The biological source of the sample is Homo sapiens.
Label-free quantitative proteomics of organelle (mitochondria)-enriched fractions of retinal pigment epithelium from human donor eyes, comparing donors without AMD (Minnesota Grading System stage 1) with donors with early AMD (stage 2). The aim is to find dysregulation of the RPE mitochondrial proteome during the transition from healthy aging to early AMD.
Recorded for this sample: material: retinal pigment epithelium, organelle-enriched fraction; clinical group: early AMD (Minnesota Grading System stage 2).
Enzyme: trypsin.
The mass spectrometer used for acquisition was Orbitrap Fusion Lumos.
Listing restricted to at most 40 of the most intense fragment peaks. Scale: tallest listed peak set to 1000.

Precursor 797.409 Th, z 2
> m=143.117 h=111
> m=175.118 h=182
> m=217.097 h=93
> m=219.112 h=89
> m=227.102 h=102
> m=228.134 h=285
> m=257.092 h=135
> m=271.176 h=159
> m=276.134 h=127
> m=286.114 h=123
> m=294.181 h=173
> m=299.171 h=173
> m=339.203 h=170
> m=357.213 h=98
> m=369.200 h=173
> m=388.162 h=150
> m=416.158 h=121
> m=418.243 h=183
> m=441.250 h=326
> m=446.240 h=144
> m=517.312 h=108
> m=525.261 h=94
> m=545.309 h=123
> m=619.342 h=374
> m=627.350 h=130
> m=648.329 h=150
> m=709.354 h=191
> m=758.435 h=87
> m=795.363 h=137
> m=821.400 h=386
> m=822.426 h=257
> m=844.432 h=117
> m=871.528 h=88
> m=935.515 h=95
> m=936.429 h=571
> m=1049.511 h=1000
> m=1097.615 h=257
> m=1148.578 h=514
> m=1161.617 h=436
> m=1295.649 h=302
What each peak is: 143.117 (a2), 175.118 (y1), 219.112 (int. AF), 228.134 (b3), 271.176 (a4), 276.134 (int. GAF), 299.171 (b4), 369.200 (y3), 418.243 (a5), 446.240 (b5), 517.312 (a6), 525.261 (y9++), 545.309 (b6), 619.342 (y5), 648.329 (y11++), 821.400 (y7), 936.429 (y8), 1049.511 (y9), 1148.578 (y10), 1295.649 (y11)
Rank 1: GLGAFVIDSDHLGHR
Est. probability: 99%
Modified residues: none
Calculated monoisotopic mass: 1592.8059 Da
Source protein: Bifunctional coenzyme A synthase (COASY, Q13057)
Residues: 380-394
Measured neutral mass: 1592.803 Da